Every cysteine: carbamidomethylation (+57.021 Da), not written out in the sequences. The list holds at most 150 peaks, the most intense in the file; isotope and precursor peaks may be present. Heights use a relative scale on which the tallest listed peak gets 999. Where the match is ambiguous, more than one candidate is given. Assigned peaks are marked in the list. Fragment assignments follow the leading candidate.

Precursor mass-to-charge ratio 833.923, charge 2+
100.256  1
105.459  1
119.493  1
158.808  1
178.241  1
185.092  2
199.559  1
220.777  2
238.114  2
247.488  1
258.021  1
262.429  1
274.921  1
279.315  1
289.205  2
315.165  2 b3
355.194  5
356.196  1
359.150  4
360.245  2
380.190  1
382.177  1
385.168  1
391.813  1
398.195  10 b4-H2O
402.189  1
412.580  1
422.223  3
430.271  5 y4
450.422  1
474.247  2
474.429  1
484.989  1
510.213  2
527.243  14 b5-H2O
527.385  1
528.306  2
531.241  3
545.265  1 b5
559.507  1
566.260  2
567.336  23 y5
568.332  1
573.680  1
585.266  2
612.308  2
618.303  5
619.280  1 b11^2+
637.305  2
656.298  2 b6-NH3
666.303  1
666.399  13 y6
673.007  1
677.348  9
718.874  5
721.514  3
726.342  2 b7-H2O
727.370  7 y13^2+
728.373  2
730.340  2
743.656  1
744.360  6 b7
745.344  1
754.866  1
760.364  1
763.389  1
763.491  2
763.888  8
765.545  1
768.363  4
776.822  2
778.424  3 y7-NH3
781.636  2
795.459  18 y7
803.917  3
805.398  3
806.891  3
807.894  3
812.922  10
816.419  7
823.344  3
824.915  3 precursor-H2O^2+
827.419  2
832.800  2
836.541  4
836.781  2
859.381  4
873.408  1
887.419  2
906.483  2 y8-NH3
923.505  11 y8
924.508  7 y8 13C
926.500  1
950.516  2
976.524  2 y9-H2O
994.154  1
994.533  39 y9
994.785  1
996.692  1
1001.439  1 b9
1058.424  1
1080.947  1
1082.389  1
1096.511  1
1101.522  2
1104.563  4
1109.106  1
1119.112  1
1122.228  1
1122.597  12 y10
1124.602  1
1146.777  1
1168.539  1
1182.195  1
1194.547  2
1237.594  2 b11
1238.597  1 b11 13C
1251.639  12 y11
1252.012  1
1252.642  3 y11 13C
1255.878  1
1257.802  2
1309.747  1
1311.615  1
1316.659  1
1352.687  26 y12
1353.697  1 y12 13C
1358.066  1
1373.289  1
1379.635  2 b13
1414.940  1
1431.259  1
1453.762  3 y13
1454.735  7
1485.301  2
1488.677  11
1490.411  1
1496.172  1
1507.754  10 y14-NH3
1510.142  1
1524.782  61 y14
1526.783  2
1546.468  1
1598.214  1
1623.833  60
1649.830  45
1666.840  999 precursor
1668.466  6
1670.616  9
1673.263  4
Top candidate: (carb)-VATTEQAQEVHAAIR 85%
Molecular formula: C69H115N23O25 | Calculated monoisotopic mass: 1665.8434 Da | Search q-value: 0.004 | Protein: Triosephosphate isomerase (PDIGIT_LOCUS14128, A0A9W4XWJ0) | Residues: 174-188 | Neutral mass: 1665.831 Da | Order taken from the database: I14-R15

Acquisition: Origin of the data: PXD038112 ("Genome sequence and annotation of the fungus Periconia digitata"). Sample source (organism): Periconia digitata. Sample conditions: strain: Y3 (CNCM I-4278); material: mycelium. Cleavage enzyme: trypsin. Instrument of acquisition: timsTOF Pro.